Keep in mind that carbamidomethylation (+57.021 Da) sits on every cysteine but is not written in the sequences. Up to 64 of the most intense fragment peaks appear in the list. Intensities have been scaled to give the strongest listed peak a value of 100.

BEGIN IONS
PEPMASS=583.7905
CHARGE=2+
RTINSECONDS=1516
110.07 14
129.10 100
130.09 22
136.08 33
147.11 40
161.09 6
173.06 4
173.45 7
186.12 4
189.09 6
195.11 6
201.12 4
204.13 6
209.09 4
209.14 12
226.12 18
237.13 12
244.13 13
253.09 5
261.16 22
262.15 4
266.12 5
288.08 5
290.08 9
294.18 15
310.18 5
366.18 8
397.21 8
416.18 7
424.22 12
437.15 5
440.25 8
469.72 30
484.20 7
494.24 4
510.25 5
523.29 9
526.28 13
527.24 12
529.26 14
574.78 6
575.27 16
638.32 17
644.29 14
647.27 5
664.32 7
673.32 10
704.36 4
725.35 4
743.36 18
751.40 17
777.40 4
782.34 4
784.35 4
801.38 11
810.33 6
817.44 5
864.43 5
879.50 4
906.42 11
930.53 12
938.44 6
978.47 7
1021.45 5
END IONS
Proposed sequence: N[+0.9840]GDKIDVYNK
How sure: very strong
Also possible: n/a
Molecular formula: C50H79N13O19; Calculated mass: 1165.5615 Da; Explained intensity: 57%; Taxon: Sulfurospirillum multivorans
Peaks accounted for:
* 129.10 = y1-H2O
* 130.09 = y1-NH3
* 136.08 = immonium Y
* 147.11 = y1
* 173.06 = b2
* 244.13 = y2-NH3
* 261.16 = y2
* 288.08 = b3
* 416.18 = b4
* 424.22 = y3
* 440.25 = y7^2
* 523.29 = y4
* 526.28 = y9^2
* 529.26 = b5
* 574.78 = precursor-H2O^2
* 575.27 = precursor-NH3^2
* 638.32 = y5
* 644.29 = b6
* 725.35 = b7-H2O
* 743.36 = b7
* 751.40 = y6
* 879.50 = y7
* 906.42 = b8

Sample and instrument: The study covers Sulfurospirillum multivorans and Sulfurospirillum cavolei NBRC 109482. The peptides result from digestion with trypsin. Instrument = Orbitrap Fusion; fragmentation = HCD.